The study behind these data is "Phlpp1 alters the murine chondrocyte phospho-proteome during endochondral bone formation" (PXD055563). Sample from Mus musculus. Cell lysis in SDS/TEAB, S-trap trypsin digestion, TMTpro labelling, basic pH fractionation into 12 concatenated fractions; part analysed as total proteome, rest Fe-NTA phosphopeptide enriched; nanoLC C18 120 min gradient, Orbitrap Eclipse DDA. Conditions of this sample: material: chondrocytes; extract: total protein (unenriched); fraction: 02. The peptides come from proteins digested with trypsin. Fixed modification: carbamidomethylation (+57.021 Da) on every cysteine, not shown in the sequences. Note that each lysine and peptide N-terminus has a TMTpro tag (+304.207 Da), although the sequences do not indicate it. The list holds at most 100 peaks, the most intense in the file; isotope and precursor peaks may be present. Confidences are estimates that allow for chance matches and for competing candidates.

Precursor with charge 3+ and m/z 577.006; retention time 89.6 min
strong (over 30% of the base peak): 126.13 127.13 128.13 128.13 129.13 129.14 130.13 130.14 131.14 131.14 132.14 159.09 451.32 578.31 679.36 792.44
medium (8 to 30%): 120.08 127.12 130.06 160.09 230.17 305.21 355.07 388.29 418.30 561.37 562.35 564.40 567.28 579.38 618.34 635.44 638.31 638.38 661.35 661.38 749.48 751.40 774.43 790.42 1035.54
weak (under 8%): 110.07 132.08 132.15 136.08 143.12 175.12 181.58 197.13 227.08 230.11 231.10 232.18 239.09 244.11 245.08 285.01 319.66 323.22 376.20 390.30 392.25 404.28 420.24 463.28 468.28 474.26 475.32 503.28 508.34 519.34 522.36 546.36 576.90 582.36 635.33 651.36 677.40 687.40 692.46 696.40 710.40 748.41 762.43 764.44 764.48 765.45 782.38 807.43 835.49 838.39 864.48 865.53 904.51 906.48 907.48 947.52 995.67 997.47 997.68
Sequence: M(+15.99)DAILTEAIK
Probability: 0.99
Molecular formula: C64[13C]14H135N13[15N]4O23S; Calculated mass: 1727.9989 Da; Intensity explained: 50%; Protein: Heterochromatin protein 1-binding protein 3 (Hp1bp3, Q3TEA8); Residues: 163-172; Taxon: Mus musculus; Residues whose order the peaks leave open: M1-D2
Annotation:
  451.32 y1
  130.13 reporter
  129.13 reporter
  128.13 reporter
  128.13 reporter
  130.14 reporter
  129.14 reporter
  132.14 reporter
  126.13 reporter
  131.14 reporter
  131.14 reporter
  127.13 reporter
  127.12 reporter
  751.40 b4
  638.31 b3
  305.21 whole tag
  564.40 y2
  567.28 b2
  635.44 y3
  546.36 y7(2+)
  687.40 b4-CH4SO
  864.48 b5
  865.53 y5
  503.28 b2-CH4SO
  764.48 y4
  947.52 b6-H2O
  132.15 reporter
Probably co-isolated: SADTLWGIQK (3+), giving b2 463.28, b3 578.31, y2 579.38, b4 679.36, y3 692.46, y4 749.48, b5 792.44, b7 1035.54